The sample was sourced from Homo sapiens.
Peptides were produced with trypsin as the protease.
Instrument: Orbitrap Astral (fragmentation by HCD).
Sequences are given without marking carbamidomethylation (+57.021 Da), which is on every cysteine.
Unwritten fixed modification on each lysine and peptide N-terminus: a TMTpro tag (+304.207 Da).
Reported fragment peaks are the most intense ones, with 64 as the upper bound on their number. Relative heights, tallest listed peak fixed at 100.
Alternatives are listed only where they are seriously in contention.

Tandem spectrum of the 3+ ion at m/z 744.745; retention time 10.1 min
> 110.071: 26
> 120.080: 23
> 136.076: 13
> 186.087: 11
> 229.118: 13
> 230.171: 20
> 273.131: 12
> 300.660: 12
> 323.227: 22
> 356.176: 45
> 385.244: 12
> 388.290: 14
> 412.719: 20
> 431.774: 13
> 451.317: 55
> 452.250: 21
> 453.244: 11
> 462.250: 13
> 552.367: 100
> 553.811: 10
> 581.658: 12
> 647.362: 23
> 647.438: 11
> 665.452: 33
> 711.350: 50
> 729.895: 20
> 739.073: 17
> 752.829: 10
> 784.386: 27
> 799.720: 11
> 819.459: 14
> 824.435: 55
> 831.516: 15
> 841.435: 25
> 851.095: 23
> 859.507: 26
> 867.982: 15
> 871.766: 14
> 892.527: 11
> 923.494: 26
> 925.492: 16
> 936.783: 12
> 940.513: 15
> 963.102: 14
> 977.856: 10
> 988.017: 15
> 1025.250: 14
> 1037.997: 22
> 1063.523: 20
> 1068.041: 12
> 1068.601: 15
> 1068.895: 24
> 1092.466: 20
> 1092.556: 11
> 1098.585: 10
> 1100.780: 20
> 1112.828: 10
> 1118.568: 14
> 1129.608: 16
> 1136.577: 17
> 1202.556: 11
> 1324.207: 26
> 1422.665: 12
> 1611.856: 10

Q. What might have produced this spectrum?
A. M(ox)MQLVSSGVENALTK [0.98]

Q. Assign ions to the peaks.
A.
  451.32 y1
  552.37 y2
  665.45 y3
  452.25 b1
  711.35 b3
  824.44 b4
  923.49 b5
  647.44 y3-18
  859.51 b5-64
  1136.58 b8-18
  739.07 parent-17^3

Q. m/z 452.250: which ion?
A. The ion at m/z 452.250 is b1, corresponding to the first residue (M), charge 1+.

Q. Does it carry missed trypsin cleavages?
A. None.

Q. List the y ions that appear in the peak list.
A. y1, y2 and y3.